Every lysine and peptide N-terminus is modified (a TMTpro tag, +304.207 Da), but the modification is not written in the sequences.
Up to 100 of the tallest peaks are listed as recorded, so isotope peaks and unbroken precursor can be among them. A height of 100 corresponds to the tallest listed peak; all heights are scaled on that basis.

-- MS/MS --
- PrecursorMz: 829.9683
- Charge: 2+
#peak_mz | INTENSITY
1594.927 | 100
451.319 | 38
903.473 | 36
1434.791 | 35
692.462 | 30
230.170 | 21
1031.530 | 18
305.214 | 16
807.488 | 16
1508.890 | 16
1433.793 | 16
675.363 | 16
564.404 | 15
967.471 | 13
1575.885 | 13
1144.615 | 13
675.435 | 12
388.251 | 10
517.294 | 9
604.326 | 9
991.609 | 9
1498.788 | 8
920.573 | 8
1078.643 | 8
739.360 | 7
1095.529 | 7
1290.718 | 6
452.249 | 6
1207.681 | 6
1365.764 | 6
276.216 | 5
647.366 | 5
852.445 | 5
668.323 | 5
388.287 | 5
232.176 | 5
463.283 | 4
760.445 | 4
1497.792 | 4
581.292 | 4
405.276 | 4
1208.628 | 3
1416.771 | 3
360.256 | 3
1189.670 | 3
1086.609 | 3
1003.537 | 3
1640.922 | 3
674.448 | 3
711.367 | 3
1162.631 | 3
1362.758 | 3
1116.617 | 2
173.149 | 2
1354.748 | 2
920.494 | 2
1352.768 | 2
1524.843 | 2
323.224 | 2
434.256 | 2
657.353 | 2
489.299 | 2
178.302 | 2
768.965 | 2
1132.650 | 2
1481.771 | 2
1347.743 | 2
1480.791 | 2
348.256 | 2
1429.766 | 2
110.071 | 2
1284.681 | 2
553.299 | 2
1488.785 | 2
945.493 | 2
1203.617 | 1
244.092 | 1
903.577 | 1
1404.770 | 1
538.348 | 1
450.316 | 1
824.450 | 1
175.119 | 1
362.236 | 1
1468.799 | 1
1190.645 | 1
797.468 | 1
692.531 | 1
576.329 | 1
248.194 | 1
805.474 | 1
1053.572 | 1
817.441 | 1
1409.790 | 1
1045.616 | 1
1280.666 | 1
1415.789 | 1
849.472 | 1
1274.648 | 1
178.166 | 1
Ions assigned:
intact tag	305.21
y1	451.32
b1	452.25
b2-CH4SO	517.29
a2	553.30
y2	564.40
b2	581.29
b3-CH4SO	604.33
b3	668.32
y3-H2O	674.45
b4-CH4SO	675.36
y3-NH3	675.44
y3	692.46
a4	711.37
b4	739.36
y4	807.49
a5	824.45
b5	852.45
b6-CH4SO	903.47
y5	920.57
b6	967.47
y6	991.61
b7-CH4SO	1031.53
y7	1078.64
b7	1095.53
b8-CH4SO	1144.62
y8-H2O	1189.67
y8	1207.68
Candidate: M[+15.9949]ESALDQLK [99%]
Elemental formula: C59[13C]14H125N13[15N]4O23S
Bond coverage: 8 of 8
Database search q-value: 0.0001

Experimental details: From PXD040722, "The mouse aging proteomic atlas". Sample organism: Mus musculus. The sample: strain: C57BL/6J; genotype: wild type; mixed in run: ages 6, 15, 24 and 30 months. Proteins were digested with trypsin. Measurements were performed with Orbitrap Fusion Lumos as the instrument.